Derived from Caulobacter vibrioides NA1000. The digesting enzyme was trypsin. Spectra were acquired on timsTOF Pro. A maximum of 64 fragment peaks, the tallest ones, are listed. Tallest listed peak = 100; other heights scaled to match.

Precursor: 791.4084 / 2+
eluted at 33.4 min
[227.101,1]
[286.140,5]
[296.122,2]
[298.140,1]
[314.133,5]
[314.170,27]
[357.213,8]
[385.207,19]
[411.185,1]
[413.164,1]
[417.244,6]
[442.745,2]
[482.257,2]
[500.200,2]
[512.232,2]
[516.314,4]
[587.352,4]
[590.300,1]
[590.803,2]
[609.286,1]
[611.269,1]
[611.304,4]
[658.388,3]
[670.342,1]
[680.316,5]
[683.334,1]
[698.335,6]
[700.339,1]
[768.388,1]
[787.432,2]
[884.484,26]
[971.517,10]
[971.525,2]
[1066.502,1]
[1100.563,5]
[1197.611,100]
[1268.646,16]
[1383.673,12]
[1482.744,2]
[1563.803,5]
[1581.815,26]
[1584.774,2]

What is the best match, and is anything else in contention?
  VVDAPESPEAAVLER (99%)

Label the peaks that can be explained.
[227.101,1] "int(PE)"
[286.140,5] "int(VDA)"
[296.122,2] "int(PES-H2O)"
[298.140,1] "int(APE)"
[314.133,5] "int(PES)"
[314.170,27] "b3"
[357.213,8] "a4"
[385.207,19] "b4"
[411.185,1] "int(PESP)"
[413.164,1] "int(DAPE)"
[417.244,6] "y3"
[442.745,2] "y8²⁺"
[482.257,2] "b5"
[500.200,2] "none"
[512.232,2] "none"
[516.314,4] "y4"
[587.352,4] "y5"
[590.300,1] "y11-H2O²⁺"
[590.803,2] "y11-H2O²⁺ iso1"
[609.286,1] "none"
[611.269,1] "int(PESPEA)"
[611.304,4] "b6"
[658.388,3] "y6"
[670.342,1] "a7"
[680.316,5] "none"
[683.334,1] "y13-H2O²⁺"
[698.335,6] "b7"
[700.339,1] "none"
[768.388,1] "none"
[787.432,2] "y7"
[884.484,26] "y8"
[971.517,10] "y9"
[971.525,2] "none"
[1066.502,1] "b11"
[1100.563,5] "y10"
[1197.611,100] "y11"
[1268.646,16] "y12"
[1383.673,12] "y13"
[1482.744,2] "y14"
[1563.803,5] "none"
[1581.815,26] "precursor"
[1584.774,2] "none"

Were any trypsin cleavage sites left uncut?
No.

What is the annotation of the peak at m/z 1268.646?
m/z 1268.646 is assigned as y12, that is, the last 12 residues (APESPEAAVLER), charge 1+.